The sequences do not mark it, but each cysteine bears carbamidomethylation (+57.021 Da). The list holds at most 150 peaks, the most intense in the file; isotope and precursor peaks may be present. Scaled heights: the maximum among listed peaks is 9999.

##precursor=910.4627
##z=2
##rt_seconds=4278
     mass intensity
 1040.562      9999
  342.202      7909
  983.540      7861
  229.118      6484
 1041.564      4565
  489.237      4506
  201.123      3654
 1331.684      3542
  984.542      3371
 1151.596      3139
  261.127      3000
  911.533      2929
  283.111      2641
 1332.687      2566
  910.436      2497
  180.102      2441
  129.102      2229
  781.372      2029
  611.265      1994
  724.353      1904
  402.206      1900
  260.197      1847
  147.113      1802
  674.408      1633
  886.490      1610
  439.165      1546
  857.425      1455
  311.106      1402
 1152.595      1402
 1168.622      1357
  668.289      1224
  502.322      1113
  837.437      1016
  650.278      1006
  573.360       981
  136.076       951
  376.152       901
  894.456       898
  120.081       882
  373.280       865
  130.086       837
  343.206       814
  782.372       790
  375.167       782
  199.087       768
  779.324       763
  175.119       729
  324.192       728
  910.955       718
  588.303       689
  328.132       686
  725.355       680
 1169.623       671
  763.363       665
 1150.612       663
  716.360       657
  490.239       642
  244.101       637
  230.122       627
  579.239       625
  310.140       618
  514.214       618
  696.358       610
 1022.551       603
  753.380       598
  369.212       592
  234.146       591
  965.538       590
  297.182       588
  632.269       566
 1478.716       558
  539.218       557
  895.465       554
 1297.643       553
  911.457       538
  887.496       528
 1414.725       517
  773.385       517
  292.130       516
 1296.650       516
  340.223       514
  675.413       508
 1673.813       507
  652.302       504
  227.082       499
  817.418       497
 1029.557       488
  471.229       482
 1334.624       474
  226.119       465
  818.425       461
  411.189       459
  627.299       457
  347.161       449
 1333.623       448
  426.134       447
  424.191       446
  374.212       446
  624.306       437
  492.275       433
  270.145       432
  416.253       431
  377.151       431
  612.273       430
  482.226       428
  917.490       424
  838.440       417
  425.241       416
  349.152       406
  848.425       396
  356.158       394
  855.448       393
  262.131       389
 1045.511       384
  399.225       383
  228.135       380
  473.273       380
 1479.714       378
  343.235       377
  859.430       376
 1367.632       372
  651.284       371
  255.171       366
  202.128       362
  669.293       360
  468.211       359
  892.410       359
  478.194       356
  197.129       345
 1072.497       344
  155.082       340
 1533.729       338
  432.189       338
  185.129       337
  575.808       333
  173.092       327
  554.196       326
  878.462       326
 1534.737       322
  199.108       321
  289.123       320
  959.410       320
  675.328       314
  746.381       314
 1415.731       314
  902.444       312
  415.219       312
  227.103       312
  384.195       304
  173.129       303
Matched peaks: y1 +K = 147.113, y2 +I = 260.197, y3 +I = 373.280, y4 +E = 502.322, y5 +A = 573.360, y6 +T = 674.408, y8 +PD = 886.490, y9 +P = 983.540, y9++ = 492.275, y10 +G = 1040.562, y11 +Q = 1168.622, y12 +Y = 1331.684, y13 +M[+15.9949] = 1478.716, b2 +DL = 229.118, b3 +L = 342.202, b4 +M[+15.9949] = 489.237, b5 +Y = 652.302, b15 = 1673.813, y1-H2O = 129.102, y1-NH3 = 130.086, y9-H2O = 965.538, y10-H2O = 1022.551, y11-H2O = 1150.612, y11-NH3 = 1151.596, y11-H2O++ = 575.808, y13-CH4SO = 1414.725, b3-H2O = 324.192, b4-CH4SO = 425.241, b4-H2O = 471.229, b5-CH4SO = 588.303, b6-CH4SO = 716.360, b7-CH4SO = 773.385, a2 = 201.123, a5 = 624.306, precursor-CH4SO++ = 878.462, internal GP = 155.082, internal TA = 173.092, internal LM[+15.9949] = 261.127, internal M[+15.9949]Y-CO = 283.111, internal YQ = 292.130, internal PPD = 310.140, internal M[+15.9949]Y = 311.106, internal YQG = 349.152, internal LLM[+15.9949] = 374.212, internal PPDT = 411.189, internal TAEI = 415.219, internal LM[+15.9949]Y = 424.191, internal M[+15.9949]YQ = 439.165, internal PPDTA = 482.226, internal PDTAE = 514.214, internal PPDTAE = 611.265, internal PDTAEI = 627.299, imm. Y = 136.076, a2 isotope = 202.128, b2 isotope = 230.122, internal LM[+15.9949] isotope = 262.131, b3 isotope = 343.206, b4 isotope = 490.239, internal PPDTAE isotope = 612.273, y6 isotope = 675.413, y8 isotope = 887.496, y9 isotope = 984.542, y10 isotope = 1041.564, y11-NH3 isotope = 1152.595, y11 isotope = 1169.623, y12 isotope = 1332.687, y13-CH4SO isotope = 1415.731, y13 isotope = 1479.714
Peptide: DLLM[+15.9949]YQGPPDTAEIIK
Confidence in the match: near certain
Competing matches: n/a
Molecular formula: C81H130N18O27S; Calculated monoisotopic mass: 1818.9074 Da; Precursor error: +1.9 ppm; Intensity explained: 66%; Source protein: Alpha-ketoglutarate dehydrogenase component 4 (KGD4, P82909); Species: Homo sapiens; Observed mass: 1818.911 Da; Order not shown by the fragments: D1-L2, P9-D10

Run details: The sample was sourced from Homo sapiens. Sample details: clinical group: histologically normal; time: fetal; material: gut; extract: basic reversed-phase peptide fractionation; method: basic reversed-phase fractionation, LTQ Orbitrap Elite; fraction: 11. How were the ions fragmented? By HCD.